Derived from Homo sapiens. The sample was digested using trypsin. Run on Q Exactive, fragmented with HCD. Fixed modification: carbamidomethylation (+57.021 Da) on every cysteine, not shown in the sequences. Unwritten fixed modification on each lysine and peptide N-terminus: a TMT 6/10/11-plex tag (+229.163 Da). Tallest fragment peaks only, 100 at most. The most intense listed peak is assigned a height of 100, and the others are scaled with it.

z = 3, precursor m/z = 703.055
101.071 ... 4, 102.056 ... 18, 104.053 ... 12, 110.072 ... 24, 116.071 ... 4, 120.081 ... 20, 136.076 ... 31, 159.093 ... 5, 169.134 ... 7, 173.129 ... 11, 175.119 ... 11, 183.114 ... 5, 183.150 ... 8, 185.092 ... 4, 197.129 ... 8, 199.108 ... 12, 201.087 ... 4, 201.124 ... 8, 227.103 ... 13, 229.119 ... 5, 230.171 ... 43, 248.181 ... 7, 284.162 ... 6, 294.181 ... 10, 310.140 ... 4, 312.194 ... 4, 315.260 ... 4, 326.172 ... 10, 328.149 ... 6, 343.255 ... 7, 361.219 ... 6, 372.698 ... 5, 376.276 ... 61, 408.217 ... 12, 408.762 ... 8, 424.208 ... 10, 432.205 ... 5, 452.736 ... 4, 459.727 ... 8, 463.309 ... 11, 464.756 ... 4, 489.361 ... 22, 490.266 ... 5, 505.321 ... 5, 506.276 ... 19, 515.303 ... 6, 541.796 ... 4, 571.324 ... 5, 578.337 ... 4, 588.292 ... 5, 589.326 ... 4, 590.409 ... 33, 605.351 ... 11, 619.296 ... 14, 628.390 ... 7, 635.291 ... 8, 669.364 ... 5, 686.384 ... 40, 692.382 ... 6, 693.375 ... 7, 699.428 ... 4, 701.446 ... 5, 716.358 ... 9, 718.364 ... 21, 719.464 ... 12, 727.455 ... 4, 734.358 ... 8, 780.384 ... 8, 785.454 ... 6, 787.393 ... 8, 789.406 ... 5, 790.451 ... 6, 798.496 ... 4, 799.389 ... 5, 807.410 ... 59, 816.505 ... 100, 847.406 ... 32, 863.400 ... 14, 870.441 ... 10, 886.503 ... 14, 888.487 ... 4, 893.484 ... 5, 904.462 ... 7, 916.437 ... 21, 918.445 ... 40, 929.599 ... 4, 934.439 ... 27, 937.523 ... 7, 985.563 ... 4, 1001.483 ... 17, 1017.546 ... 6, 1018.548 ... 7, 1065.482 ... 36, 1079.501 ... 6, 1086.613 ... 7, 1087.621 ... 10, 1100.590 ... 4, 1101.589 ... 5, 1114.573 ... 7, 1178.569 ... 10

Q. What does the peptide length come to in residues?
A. It contains 14 residues.

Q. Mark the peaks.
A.
mz,ion
816.505,y5
376.276,y1
230.171,cleaved tag
686.384,y10-18^2
918.445,b6
1065.482,b7
590.409,y3
847.406,b5
489.361,y2
718.364,b4
102.056,imm(E)
1001.483,b7-64
619.296,b3
104.053,imm(M)
1178.569,b8
408.762,y5^2
1114.573,b8-64
328.149,internal-PET
701.446,y4-18
929.599,y6
798.496,y5-18
310.140,internal-PET-18

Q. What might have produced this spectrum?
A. MEEVEAM(+15.99)LLPETLK (confidence 0.99)

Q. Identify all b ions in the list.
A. b3, b4, b5, b6, b7 and b8.